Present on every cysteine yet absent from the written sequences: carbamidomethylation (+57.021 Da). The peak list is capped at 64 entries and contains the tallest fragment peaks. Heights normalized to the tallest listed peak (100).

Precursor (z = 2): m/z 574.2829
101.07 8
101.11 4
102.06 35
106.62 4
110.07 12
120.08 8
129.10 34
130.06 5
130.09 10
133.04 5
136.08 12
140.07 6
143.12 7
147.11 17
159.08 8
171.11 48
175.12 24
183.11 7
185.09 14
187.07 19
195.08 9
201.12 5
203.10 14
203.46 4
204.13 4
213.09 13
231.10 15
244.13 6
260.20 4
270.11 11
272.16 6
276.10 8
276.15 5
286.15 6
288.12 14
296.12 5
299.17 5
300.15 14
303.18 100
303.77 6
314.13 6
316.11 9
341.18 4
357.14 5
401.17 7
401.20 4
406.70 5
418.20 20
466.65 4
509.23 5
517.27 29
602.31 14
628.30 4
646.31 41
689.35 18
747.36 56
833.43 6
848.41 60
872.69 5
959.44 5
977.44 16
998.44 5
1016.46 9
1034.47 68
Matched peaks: 175.12 [y1 +R], 303.18 [y2 +Q], 418.20 [y3 +D], 517.27 [y4 +V], 646.31 [y5 +E], 747.36 [y6 +T], 848.41 [y7 +T], 977.44 [y8 +E], 1034.47 [y9 +G], 171.11 [b2 +LG], 300.15 [b3 +E], 401.20 [b4 +T], 286.15 [y2-NH3], 401.17 [y3-NH3], 628.30 [y5-H2O], 959.44 [y8-H2O], 1016.46 [y9-H2O], 143.12 [a2], 272.16 [a3], 159.08 [GE-CO internal], 185.09 [TT-H2O internal], 187.07 [GE internal], 203.10 [TT internal], 213.09 [ET-H2O internal], 231.10 [ET internal], 270.11 [GET-H2O internal], 288.12 [GET internal], 101.07 [Imm-Q], 102.06 [Imm-E]
Best candidate: LGETTEVDQR, very high, 99%
Theoretical neutral mass: 1146.5517 Da | Mass error: -0.4 ppm | Intensity explained: 72% | Protein: WASH complex subunit 4-like (LOC116307297, A0A6P8J610) | Precursor neutral mass: 1146.551 Da

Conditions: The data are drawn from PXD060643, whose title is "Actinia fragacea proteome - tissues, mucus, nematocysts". The specimen is from Actinia fragacea. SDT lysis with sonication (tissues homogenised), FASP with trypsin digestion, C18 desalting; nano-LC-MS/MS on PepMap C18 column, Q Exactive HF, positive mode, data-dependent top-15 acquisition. Conditions of this sample: material: nematocysts; extract: SDT buffer protein extract, trypsin digest. Digestion enzyme: trypsin. Mass spectrometer used: Q Exactive HF.